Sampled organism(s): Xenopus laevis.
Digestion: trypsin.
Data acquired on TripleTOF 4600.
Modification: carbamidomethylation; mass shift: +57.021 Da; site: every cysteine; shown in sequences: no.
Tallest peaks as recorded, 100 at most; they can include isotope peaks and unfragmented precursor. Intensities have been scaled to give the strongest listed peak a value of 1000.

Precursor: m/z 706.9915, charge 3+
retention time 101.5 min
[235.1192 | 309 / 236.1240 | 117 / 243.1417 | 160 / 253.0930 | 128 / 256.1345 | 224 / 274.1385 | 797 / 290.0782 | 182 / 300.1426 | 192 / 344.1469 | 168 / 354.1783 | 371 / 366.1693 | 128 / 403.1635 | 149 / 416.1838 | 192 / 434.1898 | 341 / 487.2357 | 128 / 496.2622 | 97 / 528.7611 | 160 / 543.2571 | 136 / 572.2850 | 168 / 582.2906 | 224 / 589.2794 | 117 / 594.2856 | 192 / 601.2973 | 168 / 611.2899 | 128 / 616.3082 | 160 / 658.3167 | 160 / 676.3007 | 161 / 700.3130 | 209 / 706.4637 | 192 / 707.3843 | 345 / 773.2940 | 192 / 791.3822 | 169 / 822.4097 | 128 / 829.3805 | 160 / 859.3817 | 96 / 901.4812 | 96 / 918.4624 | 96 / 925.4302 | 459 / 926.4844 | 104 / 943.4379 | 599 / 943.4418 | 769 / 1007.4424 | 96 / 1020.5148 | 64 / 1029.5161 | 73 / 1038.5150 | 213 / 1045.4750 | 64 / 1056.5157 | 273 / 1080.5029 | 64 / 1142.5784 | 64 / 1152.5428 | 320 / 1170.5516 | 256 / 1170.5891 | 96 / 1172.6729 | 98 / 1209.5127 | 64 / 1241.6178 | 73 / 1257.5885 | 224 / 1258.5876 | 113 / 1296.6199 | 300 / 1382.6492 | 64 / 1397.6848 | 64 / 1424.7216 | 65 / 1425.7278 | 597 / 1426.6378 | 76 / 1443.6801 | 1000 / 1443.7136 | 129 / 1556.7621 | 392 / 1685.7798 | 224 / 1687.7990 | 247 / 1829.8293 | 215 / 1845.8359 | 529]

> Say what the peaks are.
- b13, 1443.6801
- y3, 274.1385
- b8, 943.4379
- b16, 1845.8359
- b8-H2O, 925.4302
- b14, 1556.7621
- b10-H2O, 1152.5428
- b2, 235.1192
- b12-H2O, 1296.6199
- b9, 1056.5157
- b10, 1170.5516
- b11, 1257.5885
- y3-H2O, 256.1345
- b5-H2O, 582.2906
- b15, 1685.7798
- b9-H2O, 1038.5150
- internal-IDD, 344.1469
- y6, 676.3007
- b9++, 528.7611
- internal-LEC, 403.1635
- b2 isotope, 236.1240
- b11 isotope, 1258.5876
- b18++, 1007.4424
- b13-NH3, 1426.6378

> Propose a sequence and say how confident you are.
HPHDIIDDINSGELECPAS (99%)

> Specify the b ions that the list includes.
b2, b8, b9, b10, b11, b13, b14, b15, b16 and b18.